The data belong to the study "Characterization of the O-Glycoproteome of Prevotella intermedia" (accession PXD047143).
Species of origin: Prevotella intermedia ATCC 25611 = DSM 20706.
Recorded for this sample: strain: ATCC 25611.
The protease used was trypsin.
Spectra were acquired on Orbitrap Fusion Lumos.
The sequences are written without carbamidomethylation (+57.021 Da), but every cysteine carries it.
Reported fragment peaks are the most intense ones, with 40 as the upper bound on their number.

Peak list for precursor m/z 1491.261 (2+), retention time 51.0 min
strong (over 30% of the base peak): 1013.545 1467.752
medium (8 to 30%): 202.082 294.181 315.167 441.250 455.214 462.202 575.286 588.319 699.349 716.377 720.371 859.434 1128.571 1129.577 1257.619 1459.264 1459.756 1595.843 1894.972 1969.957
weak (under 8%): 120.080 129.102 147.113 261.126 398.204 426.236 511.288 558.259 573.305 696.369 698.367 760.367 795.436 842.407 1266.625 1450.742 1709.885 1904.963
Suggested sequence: SNLM(+15.99)LQGVIDNANKPIEDPTVQFFFK
Reliability: 99%
Also possible: none
Mods: oxidation on M4
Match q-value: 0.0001
Observed mass: 2980.507 Da
Fragment assignments:
147.113 → y1
294.181 → y2
441.250 → y3
588.319 → y4
716.377 → y5
1013.545 → y8
1128.571 → y9
1257.619 → y10
1467.752 → y12
1595.843 → y13
1709.885 → y14
1894.972 → y16
202.082 → b2
315.167 → b3
462.202 → b4
575.286 → b5
760.367 → b7
859.434 → b8
129.102 → y1-H2O
699.349 → y5-NH3
398.204 → b4-CH4SO
511.288 → b5-CH4SO
558.259 → b5-NH3
696.369 → b7-CH4SO
795.436 → b8-CH4SO
842.407 → b8-NH3
1904.963 → b18-CH4SO
1459.264 → prec-CH4SO(2+)
261.126 → int LM(+15.99)
426.236 → int PTVQ
455.214 → int PIED
573.305 → int PTVQF
720.371 → int PTVQFF
120.080 → imm F
1129.577 → y9 13C
1459.756 → prec-CH4SO(2+) 13C